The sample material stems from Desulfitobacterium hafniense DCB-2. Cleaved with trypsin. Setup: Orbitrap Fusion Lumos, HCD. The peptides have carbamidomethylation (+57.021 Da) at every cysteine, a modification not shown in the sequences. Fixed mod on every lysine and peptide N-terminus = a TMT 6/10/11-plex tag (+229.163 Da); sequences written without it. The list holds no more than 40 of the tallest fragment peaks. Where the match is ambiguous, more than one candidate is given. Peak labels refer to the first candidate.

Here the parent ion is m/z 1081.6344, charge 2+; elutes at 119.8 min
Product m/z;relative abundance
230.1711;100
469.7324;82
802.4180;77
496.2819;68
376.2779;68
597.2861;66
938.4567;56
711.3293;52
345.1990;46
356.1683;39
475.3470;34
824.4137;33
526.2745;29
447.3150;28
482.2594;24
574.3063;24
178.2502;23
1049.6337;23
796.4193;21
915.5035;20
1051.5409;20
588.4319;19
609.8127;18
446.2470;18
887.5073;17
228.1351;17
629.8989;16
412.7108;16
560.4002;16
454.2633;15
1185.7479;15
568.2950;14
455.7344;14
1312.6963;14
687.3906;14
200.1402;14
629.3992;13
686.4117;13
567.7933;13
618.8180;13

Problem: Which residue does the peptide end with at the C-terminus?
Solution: The residue is lysine (K).

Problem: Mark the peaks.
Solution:
- whole tag, 230.1711
- y1, 376.2779
- b2, 446.2470
- y2, 447.3150
- y3, 560.4002
- b4, 574.3063
- b5, 687.3906
- b6, 802.4180
- a7, 887.5073
- b7, 915.5035
- prec-CH4SO++, 1049.6337
- b11-CH4SO, 1312.6963

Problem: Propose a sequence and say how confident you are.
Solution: SEAGIDIM[Oxidation]SINLLLAK (confidence 99%)